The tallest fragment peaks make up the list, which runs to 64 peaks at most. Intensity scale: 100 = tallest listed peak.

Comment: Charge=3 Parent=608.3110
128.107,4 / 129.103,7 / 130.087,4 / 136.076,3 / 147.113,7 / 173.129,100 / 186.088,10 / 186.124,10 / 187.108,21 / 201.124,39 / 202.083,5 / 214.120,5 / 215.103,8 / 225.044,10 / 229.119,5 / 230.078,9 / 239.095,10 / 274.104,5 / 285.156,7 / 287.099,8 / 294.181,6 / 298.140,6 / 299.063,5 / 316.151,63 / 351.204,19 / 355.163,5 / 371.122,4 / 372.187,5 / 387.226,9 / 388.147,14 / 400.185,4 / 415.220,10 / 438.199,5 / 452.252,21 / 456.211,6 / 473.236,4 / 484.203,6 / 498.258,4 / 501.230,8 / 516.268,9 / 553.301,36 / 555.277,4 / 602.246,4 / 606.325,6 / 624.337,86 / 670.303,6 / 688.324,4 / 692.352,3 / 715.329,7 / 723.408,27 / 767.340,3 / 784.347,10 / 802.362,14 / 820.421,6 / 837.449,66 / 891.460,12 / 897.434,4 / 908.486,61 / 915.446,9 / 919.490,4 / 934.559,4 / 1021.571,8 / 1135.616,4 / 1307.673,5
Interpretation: SLDVTGN[Deamidated]NIANVATTGFK [high]; else SLDVTGNN[Deamidated]IANVATTGFK [very low]
Modifications: deamidation on N7
Monoisotopic mass: 1821.9109 Da
Explained intensity: 89%
Bonds covered: 15 of 17
Protein match: Flagellar hook protein FlgE (flgE-1, Q885A0)
Location: 16-33
Order not shown by the fragments: S1-L2, G6-N7
Interpreted peaks (best match):
y1-H2O 129.103
y1-NH3 130.087
y1 147.113
a2 173.129
internal AN 186.088
internal NV-CO 186.124
internal DV-CO 187.108
b2 201.124
internal N[Deamidated]N-CO 202.083
internal NV 214.120
internal DV 215.103
internal LD 229.119
internal N[Deamidated]N 230.078
internal TGN[Deamidated] 274.104
internal ANV 285.156
internal GN[Deamidated]N 287.099
y2 294.181
b3-H2O 298.140
b3 316.151
y3 351.204
a4 387.226
internal TGN[Deamidated]N 388.147
internal GN[Deamidated]NI 400.185
b4 415.220
y4 452.252
b5-H2O 498.258
b5 516.268
y5 553.301
b6-H2O 555.277
y6-H2O 606.325
y6 624.337
b7-H2O 670.303
b7 688.324
y7 723.408
b8-H2O 784.347
b8 802.362
y8-NH3 820.421
y8 837.449
y9-NH3 891.460
b9-H2O 897.434
y9 908.486
b9 915.446
y10 1021.571
y11 1135.616
y13 1307.673

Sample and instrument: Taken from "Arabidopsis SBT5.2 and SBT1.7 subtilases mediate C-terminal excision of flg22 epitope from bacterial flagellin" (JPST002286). Experimental condition: organism: Arabidopsis thaliana; strain: Columbia; material: submerged culture medium; genotype: wild type; medium: B5 liquid medium with 1% sucrose; extract: Lys-C/trypsin digest. The digestion used trypsin. Instrument and fragmentation method: Q Exactive, HCD.